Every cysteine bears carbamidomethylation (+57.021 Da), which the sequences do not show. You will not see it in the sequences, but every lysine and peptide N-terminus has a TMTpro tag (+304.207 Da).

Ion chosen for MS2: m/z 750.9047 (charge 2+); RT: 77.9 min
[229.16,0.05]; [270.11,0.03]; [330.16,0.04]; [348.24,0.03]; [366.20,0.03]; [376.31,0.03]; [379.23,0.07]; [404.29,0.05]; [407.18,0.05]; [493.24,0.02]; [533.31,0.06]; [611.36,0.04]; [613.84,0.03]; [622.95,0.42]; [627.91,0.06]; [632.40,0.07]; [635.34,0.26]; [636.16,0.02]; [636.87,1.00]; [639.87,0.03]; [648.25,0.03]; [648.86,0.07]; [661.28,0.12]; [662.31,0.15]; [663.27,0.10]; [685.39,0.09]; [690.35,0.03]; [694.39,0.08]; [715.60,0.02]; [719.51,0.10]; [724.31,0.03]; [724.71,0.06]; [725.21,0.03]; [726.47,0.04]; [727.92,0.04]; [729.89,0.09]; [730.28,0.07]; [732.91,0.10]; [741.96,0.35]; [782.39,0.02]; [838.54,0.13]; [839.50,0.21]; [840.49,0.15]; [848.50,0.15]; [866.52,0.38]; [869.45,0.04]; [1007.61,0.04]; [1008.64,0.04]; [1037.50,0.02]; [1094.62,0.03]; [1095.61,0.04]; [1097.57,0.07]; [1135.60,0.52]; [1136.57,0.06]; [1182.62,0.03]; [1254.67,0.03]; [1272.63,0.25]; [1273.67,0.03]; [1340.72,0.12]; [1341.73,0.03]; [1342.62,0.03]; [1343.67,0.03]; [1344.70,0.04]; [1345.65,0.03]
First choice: VEVSFPGDHPL - 0.99
Calculated monoisotopic mass: 1499.7945 Da
Precursor error: +0.2 ppm
Residues whose order the peaks leave open: P6-D8
Peak assignments: 229.16 -> y2, 348.24 -> y3-H2O, 366.20 -> y3, 376.31 -> a1, 404.29 -> b1, 533.31 -> b2, 632.40 -> b3, 635.34 -> y6, 636.16 -> y6 isotope, 636.87 -> b9 2+, 685.39 -> b10 2+, 719.51 -> b4, 741.96 -> p-H2O 2+, 782.39 -> y7, 838.54 -> a5, 848.50 -> b5-H2O, 866.52 -> b5, 869.45 -> y8, 1097.57 -> y10, 1135.60 -> b8, 1136.57 -> b8 isotope, 1254.67 -> b9-H2O, 1272.63 -> b9, 1273.67 -> b9 isotope

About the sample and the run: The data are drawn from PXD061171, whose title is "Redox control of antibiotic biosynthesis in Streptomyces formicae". Source species: Streptomyces formicae. Proteolysis was carried out with trypsin. MS instrument: Orbitrap Eclipse | fragmentation: CID. Fragment masses are of low resolution, good to about 0.5 m/z.